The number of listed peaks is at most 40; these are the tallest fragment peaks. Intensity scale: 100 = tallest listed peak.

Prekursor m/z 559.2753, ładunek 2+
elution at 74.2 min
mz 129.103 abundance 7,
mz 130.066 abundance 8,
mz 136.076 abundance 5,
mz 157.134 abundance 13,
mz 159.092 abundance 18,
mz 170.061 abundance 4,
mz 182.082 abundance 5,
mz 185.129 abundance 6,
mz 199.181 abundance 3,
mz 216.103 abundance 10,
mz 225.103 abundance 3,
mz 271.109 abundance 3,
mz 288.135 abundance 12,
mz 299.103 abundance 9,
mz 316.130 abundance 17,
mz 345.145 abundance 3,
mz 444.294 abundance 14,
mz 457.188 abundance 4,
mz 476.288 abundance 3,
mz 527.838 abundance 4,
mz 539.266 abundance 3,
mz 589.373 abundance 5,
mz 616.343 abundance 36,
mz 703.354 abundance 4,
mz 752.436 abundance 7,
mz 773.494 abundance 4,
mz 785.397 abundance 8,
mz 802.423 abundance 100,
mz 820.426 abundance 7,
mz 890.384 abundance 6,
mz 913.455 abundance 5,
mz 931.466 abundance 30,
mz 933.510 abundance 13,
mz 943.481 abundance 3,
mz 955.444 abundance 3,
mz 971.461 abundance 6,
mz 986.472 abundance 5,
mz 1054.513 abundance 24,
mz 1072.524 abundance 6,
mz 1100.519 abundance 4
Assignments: 444.294 = y4, 616.343 = y6, 802.423 = y7, 931.466 = y8, 316.130 = b2, 785.397 = y7-NH3, 913.455 = y8-H2O, 288.135 = a2, 159.092 = imm(W)
Candidate sequences: {"WEWGDGIRV": "firm, 99%"}
Mods: none | Monoisotopic mass: 1116.5352 Da | Precursor error: +0.7 ppm | Matched intensity: 56% | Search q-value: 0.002 | Species: Homo sapiens

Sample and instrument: Organism: Homo sapiens. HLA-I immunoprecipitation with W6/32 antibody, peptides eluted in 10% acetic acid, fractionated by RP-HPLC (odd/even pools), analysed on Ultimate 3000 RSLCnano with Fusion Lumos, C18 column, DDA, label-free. Sample details: strain: ECN90 beta-cell line; material: pancreatic beta cells; treatment: interferon-alpha; fraction: even HPLC fractions pool. No protease was added before measurement.